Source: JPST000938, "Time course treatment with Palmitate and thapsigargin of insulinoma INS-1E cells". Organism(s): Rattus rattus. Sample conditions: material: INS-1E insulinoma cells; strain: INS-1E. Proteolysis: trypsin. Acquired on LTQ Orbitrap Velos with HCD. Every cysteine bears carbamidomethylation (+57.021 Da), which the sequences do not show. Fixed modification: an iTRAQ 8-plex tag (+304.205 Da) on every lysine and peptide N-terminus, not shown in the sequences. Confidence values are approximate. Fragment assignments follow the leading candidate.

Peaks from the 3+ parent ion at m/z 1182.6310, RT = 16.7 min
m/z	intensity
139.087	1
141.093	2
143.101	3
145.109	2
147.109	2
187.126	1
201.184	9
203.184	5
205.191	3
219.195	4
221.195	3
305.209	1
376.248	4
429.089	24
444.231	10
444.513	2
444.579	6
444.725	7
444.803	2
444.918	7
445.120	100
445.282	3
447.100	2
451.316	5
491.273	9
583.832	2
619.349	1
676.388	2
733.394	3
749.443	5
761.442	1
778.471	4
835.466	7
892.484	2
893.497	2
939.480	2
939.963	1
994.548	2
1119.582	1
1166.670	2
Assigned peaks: 305.209: tag ion, 376.248: b1, 451.316: y1, 491.273: b2, 583.832: b6^2, 676.388: internal DAGK, 733.394: b9^2, 749.443: y8^2, 761.442: y4-NH3, 778.471: y4, 835.466: y10^2, 892.484: y11^2, 893.497: y5, 994.548: y6
Hits:
- ADAGKDANNPAENGDAKTDQAQK [0.99]
Mods: only the fixed ones | Chemical formula: C120[13C]28H245N43[15N]4O52 | Monoisotopic mass: 3544.8792 Da | Precursor error: -2.3 ppm | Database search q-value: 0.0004 | Precursor neutral mass: 3544.871 Da | Order taken from the database: A3-D6, A7-N9, P10-E12, G14-D15, A16-K17, Q20-Q22